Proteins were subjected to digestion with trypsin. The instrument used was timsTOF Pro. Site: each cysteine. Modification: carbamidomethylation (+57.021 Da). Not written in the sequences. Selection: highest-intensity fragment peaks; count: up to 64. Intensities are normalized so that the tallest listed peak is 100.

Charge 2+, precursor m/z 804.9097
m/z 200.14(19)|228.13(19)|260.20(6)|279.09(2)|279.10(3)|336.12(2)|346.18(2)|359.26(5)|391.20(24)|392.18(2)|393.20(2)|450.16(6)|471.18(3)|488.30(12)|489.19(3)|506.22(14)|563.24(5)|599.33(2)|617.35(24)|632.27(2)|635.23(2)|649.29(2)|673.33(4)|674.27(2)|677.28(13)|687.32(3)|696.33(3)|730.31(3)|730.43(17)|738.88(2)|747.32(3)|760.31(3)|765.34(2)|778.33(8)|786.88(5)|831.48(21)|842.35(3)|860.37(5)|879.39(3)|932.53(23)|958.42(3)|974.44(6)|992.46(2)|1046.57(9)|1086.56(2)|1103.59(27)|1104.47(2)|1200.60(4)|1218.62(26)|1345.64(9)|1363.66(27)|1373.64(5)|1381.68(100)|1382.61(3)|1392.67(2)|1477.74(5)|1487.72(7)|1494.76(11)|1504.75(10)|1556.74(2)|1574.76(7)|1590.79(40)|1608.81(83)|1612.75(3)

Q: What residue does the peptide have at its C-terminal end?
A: Lysine (K)

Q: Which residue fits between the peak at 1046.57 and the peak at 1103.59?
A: The gap is 57.02, which matches glycine (G), residue mass 57.02.

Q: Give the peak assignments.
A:
y2 +LK: 260.20
y3 +V: 359.26
y4 +E: 488.30
y5 +E: 617.35
y6 +I: 730.43
y7 +T: 831.48
y8 +T: 932.53
y9 +N: 1046.57
y10 +G: 1103.59
y11 +D: 1218.62
y12 +Y: 1381.68
y13 +I: 1494.76
b2 +NI: 228.13
b3 +Y: 391.20
b4 +D: 506.22
b5 +G: 563.24
b6 +N: 677.28
b7 +T: 778.33
b8 +T: 879.39
b9 +I: 992.46
y5-H2O: 599.33
y10-NH3: 1086.56
y11-H2O: 1200.60
y12-H2O: 1363.66
y13-NH3: 1477.74
y13-H2O^2+: 738.88
b4-NH3: 489.19
b10-NH3: 1104.47
a2: 200.14
a6: 649.29
precursor: 1608.81
YD internal: 279.10
YDG internal: 336.12
YDGN internal: 450.16

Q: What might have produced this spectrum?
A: {"NIYDGNTTIEEVLK": "99%"}